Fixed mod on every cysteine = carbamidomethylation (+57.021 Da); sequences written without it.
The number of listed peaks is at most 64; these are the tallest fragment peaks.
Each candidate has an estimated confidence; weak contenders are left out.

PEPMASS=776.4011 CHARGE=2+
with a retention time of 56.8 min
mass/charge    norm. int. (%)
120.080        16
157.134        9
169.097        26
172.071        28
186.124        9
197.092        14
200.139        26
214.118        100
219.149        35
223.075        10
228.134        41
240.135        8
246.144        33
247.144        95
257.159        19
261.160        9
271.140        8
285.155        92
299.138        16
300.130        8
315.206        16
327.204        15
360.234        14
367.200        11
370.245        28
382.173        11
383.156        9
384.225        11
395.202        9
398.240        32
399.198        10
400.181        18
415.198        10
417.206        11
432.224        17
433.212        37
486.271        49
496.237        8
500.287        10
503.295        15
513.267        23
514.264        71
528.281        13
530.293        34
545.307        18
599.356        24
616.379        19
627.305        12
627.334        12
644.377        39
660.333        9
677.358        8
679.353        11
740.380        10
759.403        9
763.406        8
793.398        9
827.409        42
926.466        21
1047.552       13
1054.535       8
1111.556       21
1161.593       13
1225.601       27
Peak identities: 433.212 y4, 740.380 y7 +LGH, 827.409 y8 +S, 1054.535 y11 +GAV, 1111.556 y12 +G, 1225.601 y13 +N, 214.118 b2 +VN, 327.204 b3 +I, 415.198 y4-H2O, 197.092 b2-NH3, 186.124 a2, 228.134 int GAV, 285.155 int ING, 300.130 int NGGA, 395.202 int SLGH, 399.198 int NING
Assignment: VNINGGAVSLGHP[Oxidation]IGM
Chance of being right: 65%
Next best: VNINGGAVSLGHPIGM[Oxidation] (confidence 35%)
From protein: Acetyl-CoA acetyltransferase, mitochondrial (ACAT1, P24752)
Protein positions: 374-389
Precursor neutral mass: 1550.788 Da

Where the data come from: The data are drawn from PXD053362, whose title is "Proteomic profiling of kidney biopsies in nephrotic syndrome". Organism: Homo sapiens. Kidney biopsies from children and adults with idiopathic nephrotic syndrome, classified as minimal change disease or focal segmental glomerulosclerosis across three age groups, were laser-microdissected into glomeruli and tubulointerstitium and analysed by label-free proteomics. The aim was to find proteomic patterns related to histological pattern and age. Experimental condition: material: laser-microdissected kidney biopsy tissue (FFPE); clinical group: idiopathic nephrotic syndrome. Protease used: trypsin. Note that the data were acquired on Orbitrap Exploris 480 with HCD fragmentation.